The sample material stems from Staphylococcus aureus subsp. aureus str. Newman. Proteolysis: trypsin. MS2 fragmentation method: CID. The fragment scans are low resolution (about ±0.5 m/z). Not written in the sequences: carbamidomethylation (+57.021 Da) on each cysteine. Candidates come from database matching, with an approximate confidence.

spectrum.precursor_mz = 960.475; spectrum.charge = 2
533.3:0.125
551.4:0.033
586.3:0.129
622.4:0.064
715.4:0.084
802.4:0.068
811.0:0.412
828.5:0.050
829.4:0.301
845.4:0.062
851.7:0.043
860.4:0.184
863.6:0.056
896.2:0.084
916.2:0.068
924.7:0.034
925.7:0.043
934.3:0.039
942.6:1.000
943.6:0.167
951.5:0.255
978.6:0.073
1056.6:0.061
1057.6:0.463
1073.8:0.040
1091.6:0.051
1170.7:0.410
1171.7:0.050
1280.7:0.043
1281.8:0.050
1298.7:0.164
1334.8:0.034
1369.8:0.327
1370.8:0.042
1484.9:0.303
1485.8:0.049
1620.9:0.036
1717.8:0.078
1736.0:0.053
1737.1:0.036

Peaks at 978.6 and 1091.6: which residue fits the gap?
Between the peaks lies a gap of 113.0, matching leucine or isoleucine (L/I), for which the residue mass is 113.1.

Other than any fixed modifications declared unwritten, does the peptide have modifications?
Yes. Reportable: a heavy SILAC label on K4 and a heavy SILAC label on R17.

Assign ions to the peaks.
586.3 -> y5+, 715.4 -> y6+, 829.4 -> y7+, 942.6 -> y8+, 1057.6 -> y9+, 1170.7 -> y10+, 1298.7 -> y11+, 1369.8 -> y12+, 1484.9 -> y13+, 860.4 -> y15++, 896.2 -> y16++, 551.4 -> b5+, 622.4 -> b6+, 863.6 -> b8+, 978.6 -> b9+, 1091.6 -> b10+, 1334.8 -> b12+, 1736.0 -> b16+, 1280.7 -> y11-H2O+, 1281.8 -> y11-NH3+, 851.7 -> y15-H2O++, 533.3 -> b5-H2O+, 845.4 -> b8-H2O+, 1073.8 -> b10-H2O+, 1717.8 -> b16-H2O+, 811.0 -> y14++ or b15++, 951.5 -> p-H2O++, 943.6 -> y8+ isotope, 1171.7 -> y10+ isotope, 1370.8 -> y12+ isotope, 1485.8 -> y13+ isotope, 1737.1 -> b16+ isotope

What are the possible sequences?
EAVK[Label:13C(6)15N(2)]DAQLDINENTADR[Label:13C(6)15N(4)], probability 99%